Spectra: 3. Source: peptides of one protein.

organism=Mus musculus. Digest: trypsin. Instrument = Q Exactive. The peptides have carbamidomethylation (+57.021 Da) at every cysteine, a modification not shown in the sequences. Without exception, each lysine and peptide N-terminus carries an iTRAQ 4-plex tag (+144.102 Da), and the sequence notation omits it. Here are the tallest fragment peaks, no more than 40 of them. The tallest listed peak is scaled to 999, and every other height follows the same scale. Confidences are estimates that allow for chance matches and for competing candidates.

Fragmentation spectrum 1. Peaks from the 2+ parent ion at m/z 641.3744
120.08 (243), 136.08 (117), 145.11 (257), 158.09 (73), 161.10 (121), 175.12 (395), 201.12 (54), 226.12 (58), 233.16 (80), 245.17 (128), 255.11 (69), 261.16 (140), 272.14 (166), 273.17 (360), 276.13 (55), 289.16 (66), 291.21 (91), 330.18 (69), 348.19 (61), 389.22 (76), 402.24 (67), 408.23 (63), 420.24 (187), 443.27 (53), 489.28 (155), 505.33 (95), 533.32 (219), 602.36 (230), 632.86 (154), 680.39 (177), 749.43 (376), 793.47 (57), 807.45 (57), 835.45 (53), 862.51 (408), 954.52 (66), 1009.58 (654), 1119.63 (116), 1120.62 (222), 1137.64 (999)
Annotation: F immonium 120.08, tag ion 145.11, y1-NH3 158.09, y1 175.12, int LS 201.12, int FL-CO 233.16, a1 245.17, int FL 261.16, y2-NH3 272.14, b1 273.17, y2 289.16, int FLS-H2O 330.18, int FLS 348.19, y3 402.24, int FLF 408.23, b2 420.24, y4 489.28, a3 505.33, b3 533.32, y5 602.36, parent-NH3++ 632.86, b4 680.39, y6 749.43, b5 793.47, y7 862.51, y8 1009.58
Top hit: QFLFLSINR
Match confidence: 99%

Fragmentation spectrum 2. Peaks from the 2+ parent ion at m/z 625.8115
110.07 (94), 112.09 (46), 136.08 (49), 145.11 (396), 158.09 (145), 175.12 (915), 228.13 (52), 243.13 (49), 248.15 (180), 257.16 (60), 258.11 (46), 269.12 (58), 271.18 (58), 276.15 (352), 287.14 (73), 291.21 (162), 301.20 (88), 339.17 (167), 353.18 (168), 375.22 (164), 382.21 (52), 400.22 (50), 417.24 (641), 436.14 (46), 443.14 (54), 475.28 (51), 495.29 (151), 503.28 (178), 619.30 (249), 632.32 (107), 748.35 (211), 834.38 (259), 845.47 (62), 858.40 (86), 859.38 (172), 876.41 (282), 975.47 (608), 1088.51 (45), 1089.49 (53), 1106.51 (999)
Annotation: R-NH3 immonium 112.09, tag ion 145.11, y1-NH3 158.09, y1 175.12, int VQ 228.13, int LE 243.13, a1 248.15, int QE 258.11, b1 276.15, y2-NH3 287.14, b2 375.22, y3-NH3 400.22, y3 417.24, a3 475.28, b3 503.28, y5 619.30, b4 632.32, y6 748.35, b6 834.38, y7-H2O 858.40, y7-NH3 859.38, y7 876.41, y8 975.47
Top hit: MVQESDLER
Match confidence: 99%

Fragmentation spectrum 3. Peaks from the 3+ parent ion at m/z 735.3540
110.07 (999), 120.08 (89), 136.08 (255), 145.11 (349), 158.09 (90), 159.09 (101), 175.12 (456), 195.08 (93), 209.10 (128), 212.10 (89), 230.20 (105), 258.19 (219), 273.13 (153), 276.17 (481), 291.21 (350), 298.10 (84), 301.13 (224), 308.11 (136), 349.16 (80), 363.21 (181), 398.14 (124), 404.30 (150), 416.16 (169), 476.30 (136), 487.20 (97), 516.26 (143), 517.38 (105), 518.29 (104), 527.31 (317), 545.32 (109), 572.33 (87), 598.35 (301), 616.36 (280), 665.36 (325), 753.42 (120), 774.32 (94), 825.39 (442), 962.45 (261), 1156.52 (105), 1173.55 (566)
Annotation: H immonium 110.07, F immonium 120.08, Y immonium 136.08, tag ion 145.11, y1-NH3 158.09, W immonium 159.09, y1 175.12, int AH 209.10, int PN 212.10, a1 230.20, b1 258.19, int HY-CO 273.13, y2 276.17, int HC 298.10, int HY 301.13, int CF 308.11, int PNH 349.16, int HYD 416.16, int AHYD 487.20, b7++ 516.26, y4 518.29, b3-H2O 527.31, b3 545.32, b4-H2O 598.35, b4 616.36, y5 665.36, b5 753.42, y6 825.39, y7 962.45, y9-NH3 1156.52, y9 1173.55
Top hit: IWTAHYDPNHCFIETR
Match confidence: 99%

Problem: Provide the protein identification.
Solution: Alpha-1,3/1,6-mannosyltransferase ALG2 (Alg2, Q9DBE8).

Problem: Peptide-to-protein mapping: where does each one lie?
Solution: IWTAHYDPNHCFIETR (49-64), QFLFLSINR (225-233), MVQESDLER (287-295).

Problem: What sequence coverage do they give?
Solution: The covered part amounts to 34 of 415 residues (8%).